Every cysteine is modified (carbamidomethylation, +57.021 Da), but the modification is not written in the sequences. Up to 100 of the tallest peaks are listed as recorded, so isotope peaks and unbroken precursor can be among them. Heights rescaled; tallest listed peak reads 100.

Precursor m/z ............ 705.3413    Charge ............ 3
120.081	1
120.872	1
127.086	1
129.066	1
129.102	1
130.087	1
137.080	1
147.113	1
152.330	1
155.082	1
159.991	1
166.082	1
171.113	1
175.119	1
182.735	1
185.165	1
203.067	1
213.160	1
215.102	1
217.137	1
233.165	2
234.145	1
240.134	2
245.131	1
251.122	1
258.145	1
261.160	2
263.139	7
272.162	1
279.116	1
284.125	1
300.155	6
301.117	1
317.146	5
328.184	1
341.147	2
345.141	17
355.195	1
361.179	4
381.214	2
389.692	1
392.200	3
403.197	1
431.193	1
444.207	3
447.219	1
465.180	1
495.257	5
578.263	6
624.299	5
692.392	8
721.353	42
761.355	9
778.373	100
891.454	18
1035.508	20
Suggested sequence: ADIMFLVDSSGSIGPENFSK (99%)
PTMs: none | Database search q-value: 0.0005 | Protein: Collagen alpha-6(VI) chain (COL6A6, A6NMZ7) | Position in protein: 621-640 | Organism: Homo sapiens | Neutral mass: 2113.002 Da | Residues the ladder does not order: A1-I3, L6-S10, G11-S12
Peak assignments: 120.081 F immonium | 127.086 int. GP-CO | 129.102 y1-H2O | 130.087 y1-NH3 | 147.113 y1 | 155.082 int. GP | 171.113 int. IG | 185.165 int. LV-CO | 203.067 int. DS | 213.160 int. LV | 215.102 int. VD | 217.137 int. IM-CO | 233.165 int. FL-CO | 234.145 y2 | 240.134 int. GSI-H2O | 245.131 int. IM | 251.122 int. MF-CO | 258.145 int. GSI | 261.160 int. FL | 272.162 a3 | 279.116 int. MF | 284.125 int. GPE | 300.155 b3 | 328.184 int. LVD | 341.147 int. PEN | 355.195 int. SIGP | 361.179 y6^2 | 381.214 y3 | 389.692 y7^2 | 392.200 int. IMF | 431.193 b4 | 495.257 y4 | 578.263 b5 | 624.299 y5 | 721.353 y6 | 761.355 y7-NH3 | 778.373 y7 | 891.454 y8 | 1035.508 y10

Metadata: The sample was prepared from Homo sapiens. The sample: clinical group: ovarian cancer metastasis; extract: ECM enrichment, urea solubilization, trypsin digest. Cleaved with trypsin. Note that the instrument was Q Exactive.